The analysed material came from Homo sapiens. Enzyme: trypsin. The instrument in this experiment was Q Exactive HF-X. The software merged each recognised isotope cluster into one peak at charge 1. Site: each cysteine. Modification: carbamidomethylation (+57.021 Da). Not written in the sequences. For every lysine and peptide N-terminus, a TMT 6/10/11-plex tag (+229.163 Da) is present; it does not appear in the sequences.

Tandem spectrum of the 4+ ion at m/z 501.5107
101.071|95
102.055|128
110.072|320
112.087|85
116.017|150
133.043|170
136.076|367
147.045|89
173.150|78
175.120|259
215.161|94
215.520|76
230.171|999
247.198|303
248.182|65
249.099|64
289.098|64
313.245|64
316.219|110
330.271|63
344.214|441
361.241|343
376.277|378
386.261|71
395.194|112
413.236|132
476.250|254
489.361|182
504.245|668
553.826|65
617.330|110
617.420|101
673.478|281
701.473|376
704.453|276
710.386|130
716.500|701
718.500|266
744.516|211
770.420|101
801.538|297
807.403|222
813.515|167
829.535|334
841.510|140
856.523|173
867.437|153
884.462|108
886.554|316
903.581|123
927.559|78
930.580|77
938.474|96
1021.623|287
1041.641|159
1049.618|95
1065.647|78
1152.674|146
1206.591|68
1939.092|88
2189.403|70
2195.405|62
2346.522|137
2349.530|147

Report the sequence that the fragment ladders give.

The precursor, m/z 501.5107 with charge state 4+, has neutral mass 2002.014 Da.

Stepping through the y ions from the C-terminus, beginning from water plus a proton (19.018):
y1 376.277: +357.259 = K(+229.16)
y2 489.361: +113.084 = L/I
y3 617.420: +128.059 = Q
y4 704.453: +87.033 = S
y5 841.510: +137.057 = H
Subtracting the last y ion from MH+: 1161.51 = residues not identified by this step

b ladder, read from the N-terminal end, beginning with a proton (1.007):
b1 344.214: +343.207 = N with the terminal +229.16
b2 504.245: +160.031 = C(+57.02)
b3 617.330: +113.085 = L/I

Across the two ladders, b 617.330 to the complement of y 841.510: 545.19 = residues not identified by this step

These steps get as far as NCL(545.19 Da)HSQLK, leaving the gaps open. Mass does not tell L from I, so L stands for either.

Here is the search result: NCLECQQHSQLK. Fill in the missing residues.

545.19: EC[+57.0215]QQ, 545.190 by calculation
The whole peptide comes to 2002.013 Da, against 2002.014 measured.

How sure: 0.99
Explained peaks: 230.171 intact tag, 504.245 b2, 344.214 b1, 376.277 y1, 110.072 Imm-H, 704.453 y4, 476.250 a2, 489.361 y2, 133.043 Imm-C(cam), 841.510 y5, 102.055 Imm-E, 617.330 b3, 316.219 a1, 617.420 y3, 101.071 Imm-Q